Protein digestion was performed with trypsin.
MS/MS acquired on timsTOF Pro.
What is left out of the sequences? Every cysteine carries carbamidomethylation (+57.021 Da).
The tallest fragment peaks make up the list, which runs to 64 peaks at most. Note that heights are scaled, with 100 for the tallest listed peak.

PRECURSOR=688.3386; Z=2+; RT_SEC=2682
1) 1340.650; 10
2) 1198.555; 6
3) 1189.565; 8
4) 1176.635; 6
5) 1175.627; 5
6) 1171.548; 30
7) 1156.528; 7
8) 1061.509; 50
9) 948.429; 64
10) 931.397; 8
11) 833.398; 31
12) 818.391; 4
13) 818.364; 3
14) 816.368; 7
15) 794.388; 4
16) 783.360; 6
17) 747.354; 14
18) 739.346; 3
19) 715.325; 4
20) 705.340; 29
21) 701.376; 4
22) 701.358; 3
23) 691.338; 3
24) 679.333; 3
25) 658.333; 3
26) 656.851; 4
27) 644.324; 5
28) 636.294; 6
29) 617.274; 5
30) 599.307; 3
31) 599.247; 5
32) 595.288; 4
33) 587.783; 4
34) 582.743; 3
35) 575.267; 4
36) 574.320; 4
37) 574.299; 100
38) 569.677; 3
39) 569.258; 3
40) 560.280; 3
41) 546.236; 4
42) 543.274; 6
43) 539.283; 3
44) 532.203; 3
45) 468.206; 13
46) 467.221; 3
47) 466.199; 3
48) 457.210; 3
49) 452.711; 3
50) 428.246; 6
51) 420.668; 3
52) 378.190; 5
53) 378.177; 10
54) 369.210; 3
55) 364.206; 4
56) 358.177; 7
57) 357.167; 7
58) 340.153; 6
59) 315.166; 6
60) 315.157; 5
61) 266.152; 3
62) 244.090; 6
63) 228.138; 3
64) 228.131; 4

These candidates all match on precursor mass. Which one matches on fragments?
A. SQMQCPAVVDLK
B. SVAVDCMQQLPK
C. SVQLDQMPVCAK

Choice C (SVQLDQMPVCAK). Count the b and y ions that match: 0 for A, 2 for B and 11 for C.

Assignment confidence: 99%
Marked peaks: 378.177 -> y3+, 574.299 -> y5+, 705.340 -> y6+, 833.398 -> y7+, 948.429 -> y8+, 1061.509 -> y9+, 1189.565 -> y10+, 595.288 -> y10++, 315.166 -> b3+, 428.246 -> b4+, 543.274 -> b5+, 816.368 -> y7-NH3+, 931.397 -> y8-NH3+, 466.199 -> y8-NH3++, 1171.548 -> y10-H2O+, 679.333 -> precursor-H2O++, 228.131 -> internal VQ, 244.090 -> internal DQ